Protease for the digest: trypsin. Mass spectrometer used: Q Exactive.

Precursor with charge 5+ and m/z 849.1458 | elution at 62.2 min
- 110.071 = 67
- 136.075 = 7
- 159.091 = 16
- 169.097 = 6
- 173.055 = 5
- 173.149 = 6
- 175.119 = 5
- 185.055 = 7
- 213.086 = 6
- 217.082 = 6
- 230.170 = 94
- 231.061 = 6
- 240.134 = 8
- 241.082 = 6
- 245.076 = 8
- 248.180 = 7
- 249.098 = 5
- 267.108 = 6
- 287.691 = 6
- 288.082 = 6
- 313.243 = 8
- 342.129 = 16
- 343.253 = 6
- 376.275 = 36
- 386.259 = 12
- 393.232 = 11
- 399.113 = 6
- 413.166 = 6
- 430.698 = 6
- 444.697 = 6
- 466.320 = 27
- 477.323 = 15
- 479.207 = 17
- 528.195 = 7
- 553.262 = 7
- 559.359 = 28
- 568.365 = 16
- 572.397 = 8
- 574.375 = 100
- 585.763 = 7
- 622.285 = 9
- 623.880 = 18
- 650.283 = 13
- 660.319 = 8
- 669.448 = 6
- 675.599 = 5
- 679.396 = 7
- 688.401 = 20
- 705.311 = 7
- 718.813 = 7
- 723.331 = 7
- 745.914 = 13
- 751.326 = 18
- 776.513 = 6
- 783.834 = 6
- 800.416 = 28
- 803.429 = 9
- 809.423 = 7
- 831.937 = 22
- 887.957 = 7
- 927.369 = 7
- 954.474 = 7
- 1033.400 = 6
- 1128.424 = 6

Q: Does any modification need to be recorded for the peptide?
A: Modified: yes (a TMT 6/10/11-plex tag on the N-terminus, carbamidomethylation on C2, phosphorylation on S3, phosphorylation on S6, a TMT 6/10/11-plex tag on K26 and a TMT 6/10/11-plex tag on K29).

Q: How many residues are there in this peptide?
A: 29 residues.

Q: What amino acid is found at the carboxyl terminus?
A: Lysine, symbol K.

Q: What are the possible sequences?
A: (tmt)-YC(cam)S(ph)EHS(ph)VNEHEDGDGDDDEGDDEEWK(tmt)PTK(tmt)
Confidence: very strong

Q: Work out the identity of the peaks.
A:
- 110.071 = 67 immonium H
- 136.075 = 7 immonium Y
- 159.091 = 16 immonium W
- 169.097 = 6 ?
- 173.055 = 5 internal DG
- 173.149 = 6 ?
- 175.119 = 5 ?
- 185.055 = 7 ?
- 213.086 = 6 ?
- 217.082 = 6 internal ED-CO
- 230.170 = 94 intact tag
- 231.061 = 6 internal DD
- 240.134 = 8 ?
- 241.082 = 6 ?
- 245.076 = 8 internal ED
- 248.180 = 7 ?
- 249.098 = 5 internal EH-H2O
- 267.108 = 6 internal EH
- 287.691 = 6 y3²⁺
- 288.082 = 6 internal DGD
- 313.243 = 8 ?
- 342.129 = 16 ?
- 343.253 = 6 ?
- 376.275 = 36 y1
- 386.259 = 12 ?
- 393.232 = 11 b1
- 399.113 = 6 ?
- 413.166 = 6 ?
- 430.698 = 6 ?
- 444.697 = 6 b5-H3PO4²⁺
- 466.320 = 27 y4²⁺
- 477.323 = 15 y2
- 479.207 = 17 ?
- 528.195 = 7 b6-H3PO4²⁺
- 553.262 = 7 b2
- 559.359 = 28 y5²⁺
- 568.365 = 16 ?
- 572.397 = 8 ?
- 574.375 = 100 y3
- 585.763 = 7 ?
- 622.285 = 9 b3-H3PO4
- 623.880 = 18 y6²⁺
- 650.283 = 13 ?
- 660.319 = 8 ?
- 669.448 = 6 ?
- 675.599 = 5 ?
- 679.396 = 7 y7-H2O²⁺
- 688.401 = 20 y7²⁺
- 705.311 = 7 ?
- 718.813 = 7 ?
- 723.331 = 7 ?
- 745.914 = 13 y8²⁺
- 751.326 = 18 b4-H3PO4
- 776.513 = 6 ?
- 783.834 = 6 ?
- 800.416 = 28 ?
- 803.429 = 9 y9²⁺
- 809.423 = 7 ?
- 831.937 = 22 y10²⁺
- 887.957 = 7 ?
- 927.369 = 7 ?
- 954.474 = 7 ?
- 1033.400 = 6 ?
- 1128.424 = 6 ?

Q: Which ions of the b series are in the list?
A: b1 and b2.

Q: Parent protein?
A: Chromosome-associated kinesin KIF4A (KIF4A, O95239), residues 1046 to 1074.

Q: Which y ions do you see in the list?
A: y1, y2, y3, y4, y5, y6, y7, y8, y9 and y10.